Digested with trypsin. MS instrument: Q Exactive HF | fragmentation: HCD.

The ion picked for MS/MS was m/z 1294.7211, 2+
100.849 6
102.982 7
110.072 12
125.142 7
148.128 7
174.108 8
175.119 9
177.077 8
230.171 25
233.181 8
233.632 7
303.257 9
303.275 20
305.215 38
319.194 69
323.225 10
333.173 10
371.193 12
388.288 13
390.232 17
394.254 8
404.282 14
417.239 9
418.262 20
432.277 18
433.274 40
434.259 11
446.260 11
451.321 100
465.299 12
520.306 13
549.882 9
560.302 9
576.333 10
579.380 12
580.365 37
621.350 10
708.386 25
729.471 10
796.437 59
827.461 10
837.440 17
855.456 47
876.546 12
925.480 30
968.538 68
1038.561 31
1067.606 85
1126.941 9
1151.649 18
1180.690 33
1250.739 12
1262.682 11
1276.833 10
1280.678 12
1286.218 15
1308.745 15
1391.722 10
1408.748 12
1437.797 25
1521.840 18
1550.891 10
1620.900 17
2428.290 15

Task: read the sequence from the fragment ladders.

From precursor m/z 1294.7211 and charge 2+, the neutral mass comes to 2587.428 Da.

y ions read from the C-terminal end; the starting point is water plus a proton (19.018):
y1 451.321: +432.303 = K(+304.21)
y2 580.365: +129.044 = E
y4 796.437: +216.072 = a gap, perhaps D + T, or E + S
y5 925.480: +129.043 = E
y6 1038.561: +113.081 = L/I
y7 1151.649: +113.088 = L/I
y8 1280.678: +129.029 = E
y9 1408.748: +128.070 = Q
y10 1521.840: +113.092 = L/I
y11 1620.900: +99.060 = V
Beyond the last y ion, up to the whole peptide (MH+): 967.53 = a gap that this step does not resolve

The b-ion series, read from the N-terminus, with a start of 1.007 (one proton):
b1 433.274: +432.267 = Q with the terminal +304.21
b2 520.306: +87.032 = S
b3 621.350: +101.044 = T
b4 708.386: +87.036 = S
b5 855.456: +147.070 = F
b6 968.538: +113.082 = L/I
b7 1067.606: +99.068 = V
b8 1180.690: +113.084 = L/I
b9 1308.745: +128.055 = Q
b10 1437.797: +129.052 = E
b11 1550.891: +113.094 = L/I

Result: [TMTpro]-QSTSFLVLQELLE<gap 216.072>EK[TMTpro], incomplete where a mass is shown. L is written for L/I.

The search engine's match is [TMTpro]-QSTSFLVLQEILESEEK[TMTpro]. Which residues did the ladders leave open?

216.072 = SE (calculated 216.075)
Whole peptide: calculated 2587.424 Da, measured 2587.428.

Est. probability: 99%
Peak annotations: 451.321 -> y1 | 580.365 -> y2 | 796.437 -> y4 | 925.480 -> y5 | 1038.561 -> y6 | 1151.649 -> y7 | 1280.678 -> y8 | 1408.748 -> y9 | 1521.840 -> y10 | 1620.900 -> y11 | 433.274 -> b1 | 520.306 -> b2 | 621.350 -> b3 | 708.386 -> b4 | 855.456 -> b5 | 968.538 -> b6 | 1067.606 -> b7 | 1180.690 -> b8 | 1308.745 -> b9 | 1437.797 -> b10 | 1550.891 -> b11 | 1262.682 -> y8-H2O | 1391.722 -> y9-NH3 | 837.440 -> b5-H2O | 827.461 -> a5 | 1286.218 -> parent-NH3 2+ | 371.193 -> internal LQE | 305.215 -> tag ion